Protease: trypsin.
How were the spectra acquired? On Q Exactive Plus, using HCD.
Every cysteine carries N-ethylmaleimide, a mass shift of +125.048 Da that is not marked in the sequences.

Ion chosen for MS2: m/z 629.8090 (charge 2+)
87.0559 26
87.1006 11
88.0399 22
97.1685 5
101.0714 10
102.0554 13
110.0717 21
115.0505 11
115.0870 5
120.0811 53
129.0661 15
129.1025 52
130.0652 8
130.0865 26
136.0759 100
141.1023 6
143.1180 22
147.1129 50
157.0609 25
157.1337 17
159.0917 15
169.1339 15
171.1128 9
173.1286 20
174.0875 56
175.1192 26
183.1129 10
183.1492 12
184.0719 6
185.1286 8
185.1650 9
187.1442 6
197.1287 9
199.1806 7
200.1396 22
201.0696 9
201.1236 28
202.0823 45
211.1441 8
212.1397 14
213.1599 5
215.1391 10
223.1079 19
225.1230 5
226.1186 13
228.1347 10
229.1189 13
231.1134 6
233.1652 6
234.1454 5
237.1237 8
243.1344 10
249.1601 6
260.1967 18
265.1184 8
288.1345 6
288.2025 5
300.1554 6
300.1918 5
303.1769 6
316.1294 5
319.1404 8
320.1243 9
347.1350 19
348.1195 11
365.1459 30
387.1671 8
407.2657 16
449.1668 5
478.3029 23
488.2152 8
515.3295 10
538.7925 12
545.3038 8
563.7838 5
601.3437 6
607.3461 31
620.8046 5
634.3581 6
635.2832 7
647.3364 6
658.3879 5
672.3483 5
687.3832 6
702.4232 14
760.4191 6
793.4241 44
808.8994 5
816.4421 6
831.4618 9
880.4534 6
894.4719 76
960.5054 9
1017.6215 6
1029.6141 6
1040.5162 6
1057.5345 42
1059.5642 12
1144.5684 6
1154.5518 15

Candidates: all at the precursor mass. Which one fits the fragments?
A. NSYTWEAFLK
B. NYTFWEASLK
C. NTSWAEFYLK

A, namely NSYTWEAFLK.

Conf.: secure
Annotation: 87.06 -> a1; 102.06 -> immonium E; 120.08 -> immonium F; 129.10 -> y1-H2O; 130.09 -> y1-NH3; 136.08 -> immonium Y; 147.11 -> y1; 159.09 -> immonium W; 174.09 -> a2; 184.07 -> b2-H2O; 202.08 -> b2; 237.12 -> YT-CO internal; 260.20 -> y2; 265.12 -> YT internal; 288.13 -> TW internal; 316.13 -> WE internal; 347.14 -> b3-H2O; 348.12 -> b3-NH3; 365.15 -> b3; 387.17 -> WEA internal; 407.27 -> y3; 449.17 -> b4-NH3; 478.30 -> y4; 488.22 -> TWEA internal; 563.78 -> y9-H2O^2; 607.35 -> y5; 620.80 -> prec-H2O^2; 793.42 -> y6; 894.47 -> y7; 1040.52 -> y8-NH3; 1057.53 -> y8; 1144.57 -> y9
Another precursor seems to contribute: SIVEALETEIR, charge 2, m/z 630.35; its peaks: 175.12 -> y1; 201.12 -> b2; 288.20 -> y2; 300.19 -> b3; 647.34 -> y5; 760.42 -> y6; 831.46 -> y7; 960.51 -> y8; 1059.56 -> y9